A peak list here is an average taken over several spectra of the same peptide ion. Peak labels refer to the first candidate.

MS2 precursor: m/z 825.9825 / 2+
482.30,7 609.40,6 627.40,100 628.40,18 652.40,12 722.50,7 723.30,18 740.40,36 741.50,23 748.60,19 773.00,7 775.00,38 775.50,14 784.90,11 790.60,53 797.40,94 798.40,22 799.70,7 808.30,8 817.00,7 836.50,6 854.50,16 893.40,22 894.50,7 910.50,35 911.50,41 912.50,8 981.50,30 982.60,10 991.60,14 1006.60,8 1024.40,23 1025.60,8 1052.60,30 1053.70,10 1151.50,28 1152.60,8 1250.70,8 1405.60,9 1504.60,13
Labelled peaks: {"y5": 627.40, "y6": 740.40, "y7": 797.40, "y8": 910.50, "y9": 981.50, "y10": 1052.60, "y11": 1151.50, "y12": 1250.70, "y15++": 775.50, "b9": 854.50, "b10": 911.50, "b14": 1405.60, "y5-H2O": 609.40, "y6-H2O": 722.50, "b5-H2O": 482.30, "b7-H2O": 652.40, "b9-H2O": 836.50, "b11-H2O": 1006.60, "b8-H2O or y6-NH3": 723.30, "b10-H2O or y8-NH3": 893.40, "parent-H2O++": 817.00, "y5 13C": 628.40, "y7 13C": 798.40, "b10 13C": 912.50, "y9 13C": 982.60, "y10 13C": 1053.70, "y11 13C": 1152.60}
Best candidate: TADIVVAAIGIPHFVK (99%)
PTMs: none
Elemental formula: C78H127N19O20
Share of listed intensity explained: 73%
Taxon: Schizosaccharomyces pombe

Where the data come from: The sample material stems from Schizosaccharomyces pombe. Fragmentation by CID. Expect fragment mass errors of up to 0.5 m/z.